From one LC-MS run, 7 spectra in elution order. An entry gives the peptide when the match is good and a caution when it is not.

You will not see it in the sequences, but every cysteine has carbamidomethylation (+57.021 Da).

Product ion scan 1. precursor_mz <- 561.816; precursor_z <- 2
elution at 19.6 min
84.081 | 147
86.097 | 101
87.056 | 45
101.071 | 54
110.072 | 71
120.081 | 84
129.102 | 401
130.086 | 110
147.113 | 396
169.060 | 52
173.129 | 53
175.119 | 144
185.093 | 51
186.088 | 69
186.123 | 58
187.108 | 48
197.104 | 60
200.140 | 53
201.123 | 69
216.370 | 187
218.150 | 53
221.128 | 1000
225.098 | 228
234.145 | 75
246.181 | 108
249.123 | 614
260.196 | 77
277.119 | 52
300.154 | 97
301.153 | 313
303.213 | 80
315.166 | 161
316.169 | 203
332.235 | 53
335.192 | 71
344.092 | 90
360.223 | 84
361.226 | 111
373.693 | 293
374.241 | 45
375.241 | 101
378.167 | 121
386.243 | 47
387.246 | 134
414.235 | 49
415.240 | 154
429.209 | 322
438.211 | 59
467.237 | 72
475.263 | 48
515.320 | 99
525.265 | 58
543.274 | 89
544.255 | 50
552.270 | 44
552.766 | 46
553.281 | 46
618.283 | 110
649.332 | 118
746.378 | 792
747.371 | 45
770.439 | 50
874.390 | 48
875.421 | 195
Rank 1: SHKNPAEIVK (medium)
Annotation:
84.081 | 147 immonium K-NH3
86.097 | 101 immonium L/I
87.056 | 45 immonium N
101.071 | 54 ?
110.072 | 71 immonium H
120.081 | 84 ?
129.102 | 401 y1-H2O
130.086 | 110 y1-NH3
147.113 | 396 y1
169.060 | 52 ?
173.129 | 53 ?
175.119 | 144 ?
185.093 | 51 ?
186.088 | 69 ?
186.123 | 58 ?
187.108 | 48 ?
197.104 | 60 a2
200.140 | 53 ?
201.123 | 69 ?
216.370 | 187 ?
218.150 | 53 ?
221.128 | 1000 ?
225.098 | 228 b2
234.145 | 75 ?
246.181 | 108 y2
249.123 | 614 ?
260.196 | 77 ?
277.119 | 52 ?
300.154 | 97 ?
301.153 | 313 ?
303.213 | 80 ?
315.166 | 161 ?
316.169 | 203 ?
332.235 | 53 ?
335.192 | 71 ?
344.092 | 90 ?
360.223 | 84 ?
361.226 | 111 ?
373.693 | 293 ?
374.241 | 45 ?
375.241 | 101 ?
378.167 | 121 ?
386.243 | 47 ?
387.246 | 134 ?
414.235 | 49 ?
415.240 | 154 ?
429.209 | 322 ?
438.211 | 59 ?
467.237 | 72 b4
475.263 | 48 ?
515.320 | 99 ?
525.265 | 58 ?
543.274 | 89 ?
544.255 | 50 ?
552.270 | 44 ?
552.766 | 46 ?
553.281 | 46 ?
618.283 | 110 ?
649.332 | 118 ?
746.378 | 792 ?
747.371 | 45 ?
770.439 | 50 y7
874.390 | 48 ?
875.421 | 195 ?
Likely co-fragmented peptide: TFEPSSGDRK/2 at m/z 562.27, with b2 249.12, y2 303.21, b3 378.17, y4 475.26, y7 746.38, y8 875.42

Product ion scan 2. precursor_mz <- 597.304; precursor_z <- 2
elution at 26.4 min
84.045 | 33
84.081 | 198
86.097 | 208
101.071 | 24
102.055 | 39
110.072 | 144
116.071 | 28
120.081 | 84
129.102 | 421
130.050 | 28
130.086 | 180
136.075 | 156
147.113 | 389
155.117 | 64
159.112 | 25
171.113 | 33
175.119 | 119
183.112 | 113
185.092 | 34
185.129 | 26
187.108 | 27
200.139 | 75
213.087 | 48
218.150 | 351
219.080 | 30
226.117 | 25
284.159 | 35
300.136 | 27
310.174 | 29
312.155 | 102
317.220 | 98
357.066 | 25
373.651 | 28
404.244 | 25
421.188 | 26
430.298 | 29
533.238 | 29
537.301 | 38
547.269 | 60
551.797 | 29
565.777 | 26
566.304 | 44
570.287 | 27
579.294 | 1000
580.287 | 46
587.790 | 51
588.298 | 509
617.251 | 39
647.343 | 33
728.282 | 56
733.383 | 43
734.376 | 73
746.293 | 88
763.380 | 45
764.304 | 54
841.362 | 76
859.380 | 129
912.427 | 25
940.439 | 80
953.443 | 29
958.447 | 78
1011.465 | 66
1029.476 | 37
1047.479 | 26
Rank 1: no reliable match

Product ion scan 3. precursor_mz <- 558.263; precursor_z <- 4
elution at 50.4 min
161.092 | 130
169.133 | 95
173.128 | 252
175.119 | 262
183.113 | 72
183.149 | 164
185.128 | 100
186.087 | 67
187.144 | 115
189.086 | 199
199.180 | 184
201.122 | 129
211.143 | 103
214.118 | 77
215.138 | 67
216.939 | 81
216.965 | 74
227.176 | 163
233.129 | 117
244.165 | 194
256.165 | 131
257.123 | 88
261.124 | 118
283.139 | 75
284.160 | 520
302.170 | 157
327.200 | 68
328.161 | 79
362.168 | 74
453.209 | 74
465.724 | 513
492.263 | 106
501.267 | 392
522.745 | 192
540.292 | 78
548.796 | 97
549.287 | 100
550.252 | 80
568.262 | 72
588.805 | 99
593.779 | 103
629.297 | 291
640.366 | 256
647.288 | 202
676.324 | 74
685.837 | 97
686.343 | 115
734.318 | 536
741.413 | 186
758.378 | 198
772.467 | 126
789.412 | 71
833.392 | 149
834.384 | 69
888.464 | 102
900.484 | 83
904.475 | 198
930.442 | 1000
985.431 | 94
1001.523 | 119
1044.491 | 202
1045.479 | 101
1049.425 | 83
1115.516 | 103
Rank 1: not identified

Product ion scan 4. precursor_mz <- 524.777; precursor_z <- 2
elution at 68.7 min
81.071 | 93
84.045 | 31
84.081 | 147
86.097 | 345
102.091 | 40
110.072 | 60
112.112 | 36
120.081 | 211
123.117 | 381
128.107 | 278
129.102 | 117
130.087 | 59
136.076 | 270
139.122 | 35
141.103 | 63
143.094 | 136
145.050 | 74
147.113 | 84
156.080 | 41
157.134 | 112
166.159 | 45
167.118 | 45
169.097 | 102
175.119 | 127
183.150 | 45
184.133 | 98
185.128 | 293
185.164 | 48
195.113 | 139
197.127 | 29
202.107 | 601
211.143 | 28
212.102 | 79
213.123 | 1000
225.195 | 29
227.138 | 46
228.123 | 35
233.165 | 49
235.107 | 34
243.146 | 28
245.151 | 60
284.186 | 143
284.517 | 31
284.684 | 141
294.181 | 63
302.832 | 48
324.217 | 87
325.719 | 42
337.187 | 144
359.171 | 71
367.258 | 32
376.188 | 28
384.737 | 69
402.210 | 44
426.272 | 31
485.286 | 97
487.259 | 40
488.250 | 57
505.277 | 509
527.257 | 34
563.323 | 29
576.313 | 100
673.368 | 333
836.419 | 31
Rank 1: unknown

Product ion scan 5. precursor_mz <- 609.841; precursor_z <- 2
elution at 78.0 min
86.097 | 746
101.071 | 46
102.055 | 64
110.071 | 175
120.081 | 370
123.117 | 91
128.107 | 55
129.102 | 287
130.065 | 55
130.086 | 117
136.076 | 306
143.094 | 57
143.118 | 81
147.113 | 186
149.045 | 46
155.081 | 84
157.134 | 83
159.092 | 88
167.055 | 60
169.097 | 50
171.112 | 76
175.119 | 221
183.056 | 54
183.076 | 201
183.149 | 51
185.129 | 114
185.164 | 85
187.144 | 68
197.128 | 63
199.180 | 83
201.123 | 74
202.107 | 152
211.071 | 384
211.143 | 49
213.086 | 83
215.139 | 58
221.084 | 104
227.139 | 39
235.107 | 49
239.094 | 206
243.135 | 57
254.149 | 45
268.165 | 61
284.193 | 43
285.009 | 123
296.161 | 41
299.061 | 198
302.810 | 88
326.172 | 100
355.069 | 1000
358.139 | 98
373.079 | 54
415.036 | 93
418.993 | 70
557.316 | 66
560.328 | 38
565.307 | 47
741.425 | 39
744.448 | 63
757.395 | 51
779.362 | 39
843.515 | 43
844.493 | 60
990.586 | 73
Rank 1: unknown

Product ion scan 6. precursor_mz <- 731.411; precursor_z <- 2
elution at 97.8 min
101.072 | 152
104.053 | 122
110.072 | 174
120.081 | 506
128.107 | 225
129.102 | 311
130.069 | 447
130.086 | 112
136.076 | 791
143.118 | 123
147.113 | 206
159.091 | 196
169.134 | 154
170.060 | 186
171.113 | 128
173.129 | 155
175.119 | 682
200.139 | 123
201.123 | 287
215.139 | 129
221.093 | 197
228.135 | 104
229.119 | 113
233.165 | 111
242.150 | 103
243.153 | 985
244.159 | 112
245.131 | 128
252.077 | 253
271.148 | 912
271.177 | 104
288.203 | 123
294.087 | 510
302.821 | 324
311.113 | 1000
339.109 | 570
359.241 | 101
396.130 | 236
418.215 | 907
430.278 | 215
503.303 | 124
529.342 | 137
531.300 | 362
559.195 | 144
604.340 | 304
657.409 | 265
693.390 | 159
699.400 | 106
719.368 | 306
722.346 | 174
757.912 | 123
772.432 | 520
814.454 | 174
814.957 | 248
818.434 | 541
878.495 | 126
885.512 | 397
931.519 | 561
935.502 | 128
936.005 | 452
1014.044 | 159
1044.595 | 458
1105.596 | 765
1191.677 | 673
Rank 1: none found

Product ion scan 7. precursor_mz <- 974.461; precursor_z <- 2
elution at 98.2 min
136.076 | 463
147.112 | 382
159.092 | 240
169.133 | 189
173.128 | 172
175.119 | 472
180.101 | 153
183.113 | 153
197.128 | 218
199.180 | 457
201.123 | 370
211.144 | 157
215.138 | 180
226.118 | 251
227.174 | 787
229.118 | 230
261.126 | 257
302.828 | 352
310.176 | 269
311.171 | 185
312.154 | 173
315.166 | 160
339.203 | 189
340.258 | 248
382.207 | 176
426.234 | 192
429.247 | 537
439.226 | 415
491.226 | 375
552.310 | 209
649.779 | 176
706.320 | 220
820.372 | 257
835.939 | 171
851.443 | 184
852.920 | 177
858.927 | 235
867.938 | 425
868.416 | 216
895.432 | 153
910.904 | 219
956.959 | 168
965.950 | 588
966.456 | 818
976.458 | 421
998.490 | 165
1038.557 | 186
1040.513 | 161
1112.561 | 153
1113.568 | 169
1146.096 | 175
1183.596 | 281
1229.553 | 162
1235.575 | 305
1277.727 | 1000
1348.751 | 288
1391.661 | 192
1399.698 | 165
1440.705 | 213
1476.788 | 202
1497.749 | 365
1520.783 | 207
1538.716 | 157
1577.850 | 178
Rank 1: GLGADFTFGFIQVM(+15.99)DGEK (low); alternatively LDAQGARWM(+15.99)EKHGFER via the M+1 peak (very low)
The fragments do not clearly separate these candidates.
Annotation, taking the likeliest candidate:
136.076 | 463 ?
147.112 | 382 y1
159.092 | 240 ?
169.133 | 189 ?
173.128 | 172 ?
175.119 | 472 ?
180.101 | 153 ?
183.113 | 153 ?
197.128 | 218 ?
199.180 | 457 ?
201.123 | 370 ?
211.144 | 157 ?
215.138 | 180 ?
226.118 | 251 ?
227.174 | 787 ?
229.118 | 230 ?
261.126 | 257 ?
302.828 | 352 ?
310.176 | 269 ?
311.171 | 185 ?
312.154 | 173 ?
315.166 | 160 y3-H2O
339.203 | 189 ?
340.258 | 248 ?
382.207 | 176 ?
426.234 | 192 ?
429.247 | 537 ?
439.226 | 415 ?
491.226 | 375 ?
552.310 | 209 ?
649.779 | 176 ?
706.320 | 220 ?
820.372 | 257 ?
835.939 | 171 ?
851.443 | 184 ?
852.920 | 177 ?
858.927 | 235 ?
867.938 | 425 ?
868.416 | 216 ?
895.432 | 153 ?
910.904 | 219 ?
956.959 | 168 ?
965.950 | 588 precursor-NH3 2+
966.456 | 818 precursor-NH3 2+ iso1
976.458 | 421 ?
998.490 | 165 ?
1038.557 | 186 ?
1040.513 | 161 ?
1112.561 | 153 ?
1113.568 | 169 ?
1146.096 | 175 ?
1183.596 | 281 ?
1229.553 | 162 ?
1235.575 | 305 ?
1277.727 | 1000 ?
1348.751 | 288 ?
1391.661 | 192 ?
1399.698 | 165 ?
1440.705 | 213 ?
1476.788 | 202 ?
1497.749 | 365 ?
1520.783 | 207 ?
1538.716 | 157 ?
1577.850 | 178 ?

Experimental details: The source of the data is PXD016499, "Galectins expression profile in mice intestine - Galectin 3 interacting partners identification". Species of origin: Mus musculus. Sample conditions: strain: C57BL/6; material: jejunum enterocytes. Proteins were digested with trypsin. Dissociation method: HCD.